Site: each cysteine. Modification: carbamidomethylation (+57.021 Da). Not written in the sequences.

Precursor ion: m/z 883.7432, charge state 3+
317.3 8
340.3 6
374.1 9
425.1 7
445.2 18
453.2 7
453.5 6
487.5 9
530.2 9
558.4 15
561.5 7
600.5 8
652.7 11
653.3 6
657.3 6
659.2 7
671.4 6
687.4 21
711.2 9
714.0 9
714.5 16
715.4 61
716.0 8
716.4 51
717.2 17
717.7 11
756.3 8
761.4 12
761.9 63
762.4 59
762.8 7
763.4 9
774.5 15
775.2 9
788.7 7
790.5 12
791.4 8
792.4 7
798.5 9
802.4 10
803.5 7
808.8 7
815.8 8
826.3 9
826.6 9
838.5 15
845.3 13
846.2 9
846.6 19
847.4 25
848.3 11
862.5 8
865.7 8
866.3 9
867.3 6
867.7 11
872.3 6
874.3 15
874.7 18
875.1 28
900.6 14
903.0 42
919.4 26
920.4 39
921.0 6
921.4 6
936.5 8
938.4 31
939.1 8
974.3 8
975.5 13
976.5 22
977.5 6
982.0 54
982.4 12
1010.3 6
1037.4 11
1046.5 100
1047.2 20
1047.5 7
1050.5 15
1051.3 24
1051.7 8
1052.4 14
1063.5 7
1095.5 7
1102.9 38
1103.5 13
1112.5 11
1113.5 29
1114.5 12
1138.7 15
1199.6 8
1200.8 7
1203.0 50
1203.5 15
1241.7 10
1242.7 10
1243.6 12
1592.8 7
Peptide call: MLEALESAEQATAITHEGQMAFDR (confidence 90%)
Calculated monoisotopic mass: 2648.2211 Da
Precursor error: -5.0 ppm
Cleavages seen: 8 of 23
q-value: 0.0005
From protein: enoyl-CoA hydratase (AB1Y20_000089, A0AB34K5D5)
Location: 91-114
Observed mass: 2648.208 Da
Order not fixed by the main ion series: M1-L2, Q10-R24
Peak identities:
838.5 → y15++
903.0 → y16++ +E
938.4 → y17++ +A
982.0 → y18++ +S
1046.5 → y19++ +E
1102.9 → y20++ +L
1138.7 → y21++ +A
1203.0 → y22++ +E
374.1 → b3 +MLE
445.2 → b4 +A
558.4 → b5 +L
687.4 → b6 +E
845.3 → b8 +SA
974.3 → b9 +E
756.3 → b7-H2O
774.5 → b7 or y14++
846.2 → b8 isotope

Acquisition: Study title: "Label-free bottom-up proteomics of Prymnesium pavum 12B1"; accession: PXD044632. This one is from Prymnesium parvum. The proteins were cleaved with trypsin. The measurements used Orbitrap Fusion as the mass spectrometer and CID for fragmentation. Fragment masses are of low resolution, good to about 0.5 m/z.